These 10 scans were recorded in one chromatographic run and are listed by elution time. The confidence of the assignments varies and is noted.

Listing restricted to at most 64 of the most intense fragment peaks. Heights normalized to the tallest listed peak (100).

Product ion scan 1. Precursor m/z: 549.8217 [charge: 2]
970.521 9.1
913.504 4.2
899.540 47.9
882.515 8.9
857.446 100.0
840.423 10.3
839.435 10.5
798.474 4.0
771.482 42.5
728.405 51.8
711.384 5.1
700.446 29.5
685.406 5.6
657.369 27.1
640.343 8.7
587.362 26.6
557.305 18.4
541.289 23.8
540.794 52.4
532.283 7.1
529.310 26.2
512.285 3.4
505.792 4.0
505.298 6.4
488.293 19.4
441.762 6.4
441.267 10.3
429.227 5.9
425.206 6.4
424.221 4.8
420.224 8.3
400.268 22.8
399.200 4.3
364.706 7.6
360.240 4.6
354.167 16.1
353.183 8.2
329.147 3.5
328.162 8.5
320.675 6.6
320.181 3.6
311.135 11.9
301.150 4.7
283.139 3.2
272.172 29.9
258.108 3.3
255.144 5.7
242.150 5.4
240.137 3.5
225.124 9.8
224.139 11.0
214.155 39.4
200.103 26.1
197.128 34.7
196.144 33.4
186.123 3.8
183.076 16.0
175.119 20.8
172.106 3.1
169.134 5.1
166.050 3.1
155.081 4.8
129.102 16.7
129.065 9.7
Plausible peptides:
1) AQQALVQK(+57.02)R | 0.90
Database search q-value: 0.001
Taxon: Mus musculus
Order taken from the database: A1-Q2
Fragment matches: y1 = 175.119; y2 = 360.240; y3 = 488.293; y4 = 587.362; y5 = 700.446; y6 = 771.482; y7 = 899.540; b2 = 200.103; b3 = 328.162; b4 = 399.200; b5 = 512.285; y7-NH3 = 882.515; y7-NH3 2+ = 441.762; y8-NH3 2+ = 505.792; b2-NH3 = 183.076; b3-NH3 = 311.135; a2 = 172.106

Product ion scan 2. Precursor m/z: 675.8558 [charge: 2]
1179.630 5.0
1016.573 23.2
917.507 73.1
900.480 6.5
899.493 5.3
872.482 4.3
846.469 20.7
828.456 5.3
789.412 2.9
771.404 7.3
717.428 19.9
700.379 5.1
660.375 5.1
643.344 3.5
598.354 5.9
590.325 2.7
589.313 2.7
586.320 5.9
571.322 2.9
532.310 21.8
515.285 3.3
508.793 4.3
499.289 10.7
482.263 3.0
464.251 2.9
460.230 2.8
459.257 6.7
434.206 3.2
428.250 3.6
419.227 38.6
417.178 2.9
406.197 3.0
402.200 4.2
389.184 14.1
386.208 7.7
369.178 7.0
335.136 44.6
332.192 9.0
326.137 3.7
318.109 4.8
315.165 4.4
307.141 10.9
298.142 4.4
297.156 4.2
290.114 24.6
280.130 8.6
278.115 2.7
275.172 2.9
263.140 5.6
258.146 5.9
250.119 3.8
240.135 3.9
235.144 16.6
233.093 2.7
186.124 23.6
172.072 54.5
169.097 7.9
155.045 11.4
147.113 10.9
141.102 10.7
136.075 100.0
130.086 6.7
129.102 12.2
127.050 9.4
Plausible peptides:
1) GNYVAEK(+57.02)ISGQK | 0.75
Fragment matches: y1 = 147.113; y2 = 275.172; y3 = 332.192; y4 = 419.227; y5 = 532.310; y6 = 717.428; y7 = 846.469; y8 = 917.507; y8 2+ = 459.257; y9 = 1016.573; y9 2+ = 508.793; y10 = 1179.630; y10 2+ = 590.325; b2 = 172.072; b3 = 335.136; b4 = 434.206; y1-H2O = 129.102; y1-NH3 = 130.086; y2-NH3 = 258.146; y3-NH3 = 315.165; y4-NH3 = 402.200; y5-NH3 = 515.285; y7-H2O = 828.456; y8-H2O = 899.493; y8-NH3 = 900.480; b2-NH3 = 155.045; b3-NH3 = 318.109; b4-NH3 = 417.178; a3 = 307.141; internal-YV-CO = 235.144; internal-NY-CO = 250.119; internal-YV = 263.140; internal-NY = 278.115; internal-EK(+57.02)I = 428.250; internal-AEK(+57.02)I = 499.289; imm Y = 136.075

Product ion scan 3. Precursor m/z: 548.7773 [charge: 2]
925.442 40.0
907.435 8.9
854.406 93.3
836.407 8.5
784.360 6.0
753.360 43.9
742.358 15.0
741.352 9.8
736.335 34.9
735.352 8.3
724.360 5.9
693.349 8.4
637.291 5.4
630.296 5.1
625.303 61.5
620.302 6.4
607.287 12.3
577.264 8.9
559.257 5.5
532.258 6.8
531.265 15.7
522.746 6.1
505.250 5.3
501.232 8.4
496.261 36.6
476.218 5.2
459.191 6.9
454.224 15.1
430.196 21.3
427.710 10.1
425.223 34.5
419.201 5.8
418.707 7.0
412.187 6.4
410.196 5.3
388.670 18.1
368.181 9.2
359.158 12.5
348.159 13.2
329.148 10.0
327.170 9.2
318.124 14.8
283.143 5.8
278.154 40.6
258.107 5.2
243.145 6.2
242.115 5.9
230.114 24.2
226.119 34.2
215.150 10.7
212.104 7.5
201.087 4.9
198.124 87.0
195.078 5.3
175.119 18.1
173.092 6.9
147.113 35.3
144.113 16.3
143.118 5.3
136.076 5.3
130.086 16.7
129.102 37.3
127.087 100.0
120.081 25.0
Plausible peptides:
1) K(+43.01)ATQEAFMK | 0.80
2) (+43.01)-KATQEAFMK | 0.10
These differ only in where the modification sits.
Taxon: Mus musculus
Fragment matches for the leading candidate: y1 = 147.113; y2 = 278.154; y3 = 425.223; y4 = 496.261; y5 = 625.303; y6 = 753.360; y7 = 854.406; y7 2+ = 427.710; y8 = 925.442; b2 = 243.145; y1-H2O = 129.102; y1-NH3 = 130.086; y5-H2O = 607.287; y6-H2O = 735.352; y6-NH3 = 736.335; y6-H2O 2+ = 368.181; y7-H2O = 836.407; y7-H2O 2+ = 418.707; y7-NH3 2+ = 419.201; y8-H2O = 907.435; y8-H2O 2+ = 454.224; b2-NH3 = 226.119; b3-NH3 = 327.170; a1 = 144.113; a2 = 215.150; internal-AT = 173.092; internal-EA = 201.087; internal-TQ-H2O = 212.104; internal-TQ = 230.114; internal-QE = 258.107; internal-QEA = 329.148; internal-TQE = 359.158; internal-ATQE = 430.196; internal-QEAF = 476.218; imm F = 120.081

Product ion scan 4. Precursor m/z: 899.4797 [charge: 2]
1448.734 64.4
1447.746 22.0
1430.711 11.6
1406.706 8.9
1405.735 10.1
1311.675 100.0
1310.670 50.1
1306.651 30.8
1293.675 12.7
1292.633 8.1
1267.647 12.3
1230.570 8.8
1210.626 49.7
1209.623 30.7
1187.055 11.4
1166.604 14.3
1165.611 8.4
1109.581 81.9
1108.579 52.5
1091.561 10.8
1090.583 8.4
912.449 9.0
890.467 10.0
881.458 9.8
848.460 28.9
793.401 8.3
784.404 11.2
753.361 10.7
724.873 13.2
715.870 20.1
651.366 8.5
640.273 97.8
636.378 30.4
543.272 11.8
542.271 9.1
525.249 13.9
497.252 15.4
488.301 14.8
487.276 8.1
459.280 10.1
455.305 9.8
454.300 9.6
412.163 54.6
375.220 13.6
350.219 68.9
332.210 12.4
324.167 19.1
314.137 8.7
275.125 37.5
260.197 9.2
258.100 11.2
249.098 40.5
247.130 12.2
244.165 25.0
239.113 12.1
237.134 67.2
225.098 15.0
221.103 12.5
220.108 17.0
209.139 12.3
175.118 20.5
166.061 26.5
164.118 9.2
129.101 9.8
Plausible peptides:
1) VIHHTTPVTSLYC(+57.02)LR as its M+1 isotope | 0.85
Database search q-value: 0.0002
Taxon: Mus musculus
Order taken from the database: V1-H3, P7-V8, T9-L14
Fragment matches: y1 = 175.118; y7 = 912.449; y9 = 1108.579; y10 = 1209.623; y11 = 1310.670; b3 = 350.219; b4 = 487.276; y6-H2O = 793.401; y9-NH3 = 1091.561; y12-NH3 = 1430.711; b3-H2O = 332.210; a4 = 459.280; prec-NH3 2+ = 890.467; y9 isotope = 1109.581; y10 isotope = 1210.626; y11 isotope = 1311.675

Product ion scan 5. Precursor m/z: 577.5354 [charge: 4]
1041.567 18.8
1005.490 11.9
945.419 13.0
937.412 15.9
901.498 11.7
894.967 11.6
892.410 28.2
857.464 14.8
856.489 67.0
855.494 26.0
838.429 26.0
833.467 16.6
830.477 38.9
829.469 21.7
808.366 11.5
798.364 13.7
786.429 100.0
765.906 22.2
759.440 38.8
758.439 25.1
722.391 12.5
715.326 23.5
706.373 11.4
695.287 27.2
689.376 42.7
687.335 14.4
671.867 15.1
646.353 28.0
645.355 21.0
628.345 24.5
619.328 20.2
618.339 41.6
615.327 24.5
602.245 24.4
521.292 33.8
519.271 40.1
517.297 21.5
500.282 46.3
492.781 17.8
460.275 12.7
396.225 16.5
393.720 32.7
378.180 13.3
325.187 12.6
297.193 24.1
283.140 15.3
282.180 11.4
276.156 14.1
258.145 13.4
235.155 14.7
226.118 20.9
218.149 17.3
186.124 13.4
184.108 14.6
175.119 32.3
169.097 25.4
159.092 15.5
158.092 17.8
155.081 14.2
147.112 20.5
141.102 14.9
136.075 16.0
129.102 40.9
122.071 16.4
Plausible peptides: none found

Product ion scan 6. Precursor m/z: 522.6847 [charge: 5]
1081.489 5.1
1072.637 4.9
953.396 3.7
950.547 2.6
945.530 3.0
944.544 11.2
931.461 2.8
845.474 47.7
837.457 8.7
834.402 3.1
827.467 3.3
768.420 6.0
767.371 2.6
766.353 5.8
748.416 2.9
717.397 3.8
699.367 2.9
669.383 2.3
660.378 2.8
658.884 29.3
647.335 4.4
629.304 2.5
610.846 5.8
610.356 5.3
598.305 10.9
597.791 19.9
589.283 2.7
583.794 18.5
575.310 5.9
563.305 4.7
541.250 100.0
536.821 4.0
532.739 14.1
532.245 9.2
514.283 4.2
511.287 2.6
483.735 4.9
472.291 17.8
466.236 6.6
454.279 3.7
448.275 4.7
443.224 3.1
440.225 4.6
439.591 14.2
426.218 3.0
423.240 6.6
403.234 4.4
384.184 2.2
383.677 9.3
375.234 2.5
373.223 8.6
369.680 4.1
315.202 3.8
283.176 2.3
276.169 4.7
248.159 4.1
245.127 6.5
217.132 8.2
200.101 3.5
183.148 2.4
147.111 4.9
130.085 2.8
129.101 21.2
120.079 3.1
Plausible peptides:
1) TQ(+0.98)KIWSAYLEAIMKVGQMQILR as its M+1 isotope | 0.35
2) TQKIWSAYLEAIMKVGQMQILR as its M+2 isotope | 0.05
Either deamidation, or the instrument picked a heavier isotope.
Fragment matches for the leading candidate: y7 = 845.474; y7 2+ = 423.240; y8 = 944.544; y9 = 1072.637; y9 2+ = 536.821; y11 2+ = 658.884; y11 3+ = 439.591

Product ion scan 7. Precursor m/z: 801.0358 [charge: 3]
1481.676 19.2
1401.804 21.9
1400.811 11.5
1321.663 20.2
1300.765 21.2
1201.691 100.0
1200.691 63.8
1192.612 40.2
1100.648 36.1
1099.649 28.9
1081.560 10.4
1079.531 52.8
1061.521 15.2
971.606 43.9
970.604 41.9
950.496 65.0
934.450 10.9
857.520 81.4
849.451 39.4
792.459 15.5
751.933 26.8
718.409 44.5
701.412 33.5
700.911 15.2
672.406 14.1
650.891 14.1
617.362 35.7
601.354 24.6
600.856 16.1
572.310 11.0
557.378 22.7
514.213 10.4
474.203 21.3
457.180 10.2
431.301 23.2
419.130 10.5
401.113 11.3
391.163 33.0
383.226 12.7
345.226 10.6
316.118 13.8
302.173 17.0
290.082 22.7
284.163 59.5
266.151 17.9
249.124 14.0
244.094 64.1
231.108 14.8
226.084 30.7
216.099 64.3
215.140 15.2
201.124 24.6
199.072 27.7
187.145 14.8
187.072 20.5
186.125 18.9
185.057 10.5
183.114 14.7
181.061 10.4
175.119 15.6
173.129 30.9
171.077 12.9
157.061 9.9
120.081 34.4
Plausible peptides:
1) NEFTLGEEC(+57.02)ELETMTGEK(+57.02)VK | 0.55
2) NEFTLGEEC(+57.02)ELETMTGEKVK(+57.02) | 0.20
These differ only in where the modification sits.
Fragment matches for the leading candidate: y3 = 431.301; y5 = 617.362; y6 = 718.409; y7 = 849.451; y8 = 950.496; y9 = 1079.531; y10 = 1192.612; y11 = 1321.663; y12 = 1481.676; b2 = 244.094; b3 = 391.163; y9-H2O = 1061.521; b2-H2O = 226.084; b4-H2O = 474.203; a2 = 216.099; imm F = 120.081

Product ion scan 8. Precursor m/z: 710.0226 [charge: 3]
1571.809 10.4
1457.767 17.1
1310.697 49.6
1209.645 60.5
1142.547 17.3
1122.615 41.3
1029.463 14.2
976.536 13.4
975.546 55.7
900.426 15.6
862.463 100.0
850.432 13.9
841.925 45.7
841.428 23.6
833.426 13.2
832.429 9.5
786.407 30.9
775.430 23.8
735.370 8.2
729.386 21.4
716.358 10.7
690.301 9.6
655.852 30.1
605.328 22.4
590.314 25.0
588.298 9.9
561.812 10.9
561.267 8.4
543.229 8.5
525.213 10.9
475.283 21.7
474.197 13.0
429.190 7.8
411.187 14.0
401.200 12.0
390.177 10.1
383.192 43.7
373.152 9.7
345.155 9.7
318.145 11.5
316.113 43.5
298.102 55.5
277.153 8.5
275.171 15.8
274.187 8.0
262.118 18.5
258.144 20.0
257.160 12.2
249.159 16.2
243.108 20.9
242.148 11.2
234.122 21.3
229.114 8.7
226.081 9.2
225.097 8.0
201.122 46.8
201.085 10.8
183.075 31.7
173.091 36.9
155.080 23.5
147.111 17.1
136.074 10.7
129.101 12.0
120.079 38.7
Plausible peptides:
1) EADIQNFTSFISK(+57.02)DSIQK | 0.75
Fragment matches: y1 = 147.111; y2 = 275.171; y4 = 475.283; y5 = 590.314; y6 = 775.430; y7 = 862.463; y8 = 975.546; y9 = 1122.615; y9 2+ = 561.812; y10 = 1209.645; y10 2+ = 605.328; y11 = 1310.697; y11 2+ = 655.852; y12 = 1457.767; y12 2+ = 729.386; y13 = 1571.809; y13 2+ = 786.407; y14 2+ = 850.432; b2 = 201.085; b3 = 316.113; y1-H2O = 129.101; y2-H2O = 257.160; y2-NH3 = 258.144; y14-H2O 2+ = 841.428; y14-NH3 2+ = 841.925; b2-H2O = 183.075; b3-H2O = 298.102; b4-H2O = 411.187; a2 = 173.091; internal-IS = 201.122; internal-NF-CO = 234.122; internal-IQ = 242.148; internal-QN = 243.108; internal-NF = 262.118; internal-QNF = 390.177; imm F = 120.079

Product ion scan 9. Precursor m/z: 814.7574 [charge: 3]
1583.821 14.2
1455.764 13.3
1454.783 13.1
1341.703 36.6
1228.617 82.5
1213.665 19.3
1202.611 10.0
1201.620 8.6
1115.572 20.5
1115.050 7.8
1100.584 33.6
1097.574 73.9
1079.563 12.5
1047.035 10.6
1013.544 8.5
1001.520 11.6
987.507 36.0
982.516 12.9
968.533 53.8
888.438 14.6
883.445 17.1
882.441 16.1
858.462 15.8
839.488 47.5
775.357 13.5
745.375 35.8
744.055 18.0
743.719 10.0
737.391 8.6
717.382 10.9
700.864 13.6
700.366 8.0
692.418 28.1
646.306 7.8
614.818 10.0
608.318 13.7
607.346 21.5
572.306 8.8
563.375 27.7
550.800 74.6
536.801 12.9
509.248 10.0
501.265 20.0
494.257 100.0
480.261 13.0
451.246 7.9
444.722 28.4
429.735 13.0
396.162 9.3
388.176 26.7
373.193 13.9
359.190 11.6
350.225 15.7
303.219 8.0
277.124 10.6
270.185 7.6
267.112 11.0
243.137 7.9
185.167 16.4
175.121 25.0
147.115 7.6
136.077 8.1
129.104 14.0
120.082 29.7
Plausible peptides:
1) VLHEEHIELLMEEFEFLKR as its M+1 isotope | 0.99
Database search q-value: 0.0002
Taxon: Mus musculus
Order taken from the database: V1-L2, F16-L17
Fragment matches: y1 = 175.121; y2 = 303.219; y4 = 563.375; y5 = 692.418; y6 = 839.488; y7 = 968.533; y8 = 1097.574; y9 = 1228.617; y9 2+ = 614.818; y10 = 1341.703; y11 = 1454.783; y12 = 1583.821; y17 2+ = 1115.050; y17 3+ = 743.719; b3 = 350.225; b5 = 608.318; b6 = 745.375; b6 2+ = 373.193; b7 = 858.462; b7 2+ = 429.735; b8 = 987.507; b8 2+ = 494.257; b9 = 1100.584; b9 2+ = 550.800; b10 = 1213.665; b10 2+ = 607.346; b12 2+ = 737.391; y8-H2O = 1079.563; b12-H2O = 1455.764; a2 = 185.167; a6 = 717.382; internal-IE = 243.137; internal-HE = 267.112; internal-EF = 277.124; imm F = 120.082; y17 3+ isotope = 744.055

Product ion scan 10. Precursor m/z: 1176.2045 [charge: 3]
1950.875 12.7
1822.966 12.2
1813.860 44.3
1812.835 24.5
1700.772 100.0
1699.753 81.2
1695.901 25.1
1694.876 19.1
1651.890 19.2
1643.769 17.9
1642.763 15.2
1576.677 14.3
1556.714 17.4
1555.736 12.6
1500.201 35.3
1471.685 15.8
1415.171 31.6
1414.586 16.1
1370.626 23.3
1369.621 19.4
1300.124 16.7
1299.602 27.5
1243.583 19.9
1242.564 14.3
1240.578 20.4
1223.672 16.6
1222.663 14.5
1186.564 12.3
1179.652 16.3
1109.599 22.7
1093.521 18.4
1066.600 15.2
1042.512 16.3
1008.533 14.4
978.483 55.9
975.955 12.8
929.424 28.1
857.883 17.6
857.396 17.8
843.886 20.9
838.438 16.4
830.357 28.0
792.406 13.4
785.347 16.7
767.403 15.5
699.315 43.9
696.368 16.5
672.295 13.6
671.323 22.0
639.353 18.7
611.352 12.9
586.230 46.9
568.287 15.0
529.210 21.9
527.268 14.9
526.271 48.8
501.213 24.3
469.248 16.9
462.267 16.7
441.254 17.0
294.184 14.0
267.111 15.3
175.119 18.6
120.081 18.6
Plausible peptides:
1) FDEHGIMVLGC(+57.02)GPYHIGSSVEFDWC(+57.02)AVSSIR as its M+1 isotope | 0.99
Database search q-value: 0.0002
Taxon: Mus musculus
Order taken from the database: F1-H4, G10-Y14, S19-V20, C25-V27, S28-I30
Fragment matches: y1 = 175.119; y4 = 462.267; y7 = 792.406; y8 = 978.483; y9 = 1093.521; y10 = 1240.578; y11 = 1369.621; y13 = 1555.736; y14 = 1642.763; y15 = 1699.753; y16 = 1812.835; y22 2+ = 1242.564; b4 = 529.210; b5 = 586.230; b6 = 699.315; b7 = 830.357; b8 = 929.424; b9 = 1042.512; b14 = 1576.677; b15 2+ = 857.396; a4 = 501.213; a6 = 671.323; internal-PYHIG = 568.287; imm F = 120.081; y11 isotope = 1370.626; y14 isotope = 1643.769

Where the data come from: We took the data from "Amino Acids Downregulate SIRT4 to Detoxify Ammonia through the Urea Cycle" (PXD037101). The sample under study is from Mus musculus. Conditions of this sample: material: liver; extract: carbamyl-lysine peptide immunoenrichment. Proteolysis: trypsin. Instrument and fragmentation method: Orbitrap Fusion Lumos, HCD.